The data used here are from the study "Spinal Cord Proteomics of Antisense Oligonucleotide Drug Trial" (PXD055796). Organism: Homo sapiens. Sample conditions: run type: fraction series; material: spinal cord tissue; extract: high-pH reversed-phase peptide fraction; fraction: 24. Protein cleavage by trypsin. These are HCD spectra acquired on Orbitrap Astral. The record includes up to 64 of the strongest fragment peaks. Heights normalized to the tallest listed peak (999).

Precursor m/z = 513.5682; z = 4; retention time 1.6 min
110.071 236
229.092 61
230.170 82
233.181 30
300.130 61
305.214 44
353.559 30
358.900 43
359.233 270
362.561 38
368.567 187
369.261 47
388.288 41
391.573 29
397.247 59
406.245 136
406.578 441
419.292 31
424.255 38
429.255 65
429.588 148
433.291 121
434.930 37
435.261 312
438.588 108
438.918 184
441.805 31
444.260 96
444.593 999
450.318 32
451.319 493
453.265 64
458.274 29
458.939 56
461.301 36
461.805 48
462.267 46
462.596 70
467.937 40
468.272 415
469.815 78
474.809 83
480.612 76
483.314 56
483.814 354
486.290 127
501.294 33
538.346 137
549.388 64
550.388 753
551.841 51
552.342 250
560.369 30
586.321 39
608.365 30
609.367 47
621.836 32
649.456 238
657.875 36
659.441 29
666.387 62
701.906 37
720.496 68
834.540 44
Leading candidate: [TMTpro]-K[TMTpro]QTHNNAVVK[TMTpro]
Conf.: 99%
Alternative assignments: none found
Modifications: a TMTpro tag on the N-terminus, a TMTpro tag on K1 and a TMTpro tag on K10; Chemical formula: C72[13C]21H158N20[15N]6O24; Matched intensity: 65%; From protein: Hexokinase-1 (HK1, P19367); Location: 501-510
Labelled peaks: b6+++ (444.593) | y2 (550.388) | y1 (451.319) | b5+++ (406.578) | b7+++ (468.272) | b3++ (483.814) | b4++ (552.342) | y3 (649.456) | immonium H (110.071) | b4+++ (368.567) | y9+++ (438.918) | b2++ (433.291) | b3-H2O++ (474.809) | y4 (720.496) | b6++ (666.387) | internal-NN (229.092) | internal-NNA (300.130) | b1++ (369.261) | b5++ (609.367) | intact tag (305.214) | y5 (834.540) | b7++ (701.906) | y9++ (657.875) | b8+++ (501.294)